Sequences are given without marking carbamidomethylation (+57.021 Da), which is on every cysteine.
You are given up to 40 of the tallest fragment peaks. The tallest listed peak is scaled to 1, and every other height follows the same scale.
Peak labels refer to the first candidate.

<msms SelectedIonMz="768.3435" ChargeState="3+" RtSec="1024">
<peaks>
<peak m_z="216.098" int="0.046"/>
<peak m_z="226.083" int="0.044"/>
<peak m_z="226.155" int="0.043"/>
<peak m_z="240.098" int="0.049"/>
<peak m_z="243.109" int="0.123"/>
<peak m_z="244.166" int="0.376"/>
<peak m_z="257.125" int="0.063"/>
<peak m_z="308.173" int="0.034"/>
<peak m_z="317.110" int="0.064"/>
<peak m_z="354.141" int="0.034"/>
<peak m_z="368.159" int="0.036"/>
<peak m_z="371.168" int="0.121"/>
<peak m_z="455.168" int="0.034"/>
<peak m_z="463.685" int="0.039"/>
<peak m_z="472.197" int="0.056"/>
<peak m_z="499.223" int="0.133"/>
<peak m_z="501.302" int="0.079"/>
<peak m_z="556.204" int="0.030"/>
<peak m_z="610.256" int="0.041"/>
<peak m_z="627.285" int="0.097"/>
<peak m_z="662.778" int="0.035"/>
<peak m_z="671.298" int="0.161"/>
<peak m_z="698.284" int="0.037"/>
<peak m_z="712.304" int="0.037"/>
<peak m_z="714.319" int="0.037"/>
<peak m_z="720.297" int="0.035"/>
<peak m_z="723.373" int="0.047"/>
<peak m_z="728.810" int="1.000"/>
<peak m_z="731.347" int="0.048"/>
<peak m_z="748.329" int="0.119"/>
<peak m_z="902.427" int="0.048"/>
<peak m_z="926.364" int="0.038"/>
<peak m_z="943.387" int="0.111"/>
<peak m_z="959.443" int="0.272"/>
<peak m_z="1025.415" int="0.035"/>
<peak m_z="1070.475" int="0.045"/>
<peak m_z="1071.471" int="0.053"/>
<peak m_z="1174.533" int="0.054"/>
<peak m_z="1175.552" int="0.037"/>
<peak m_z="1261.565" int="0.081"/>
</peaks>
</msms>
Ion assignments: 216.098 = int(QS), 226.083 = b2-NH3, 226.155 = y2-H2O, 243.109 = b2, 244.166 = y2, 257.125 = int(QQ), 317.110 = int(SND), 354.141 = b3-NH3, 371.168 = b3, 499.223 = b4, 501.302 = y5, 610.256 = b5-NH3, 627.285 = b5, 714.319 = b6, 902.427 = y9, 926.364 = b8-NH3, 943.387 = b8, 959.443 = y10, 1070.475 = y11-NH3, 1071.471 = y11-NH3 iso1, 1174.533 = y12, 1261.565 = y13
Top candidate: NQQQQSNDVSSQGGNDDGSIPK [99%]
Mods: none | Formula: C89H143N31O41 | Monoisotopic mass: 2302.0058 Da | Error: +1.3 ppm | Share of listed intensity explained: 52% | Neutral mass: 2302.009 Da

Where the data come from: The digest was prepared with trypsin. The data were collected using HCD fragmentation.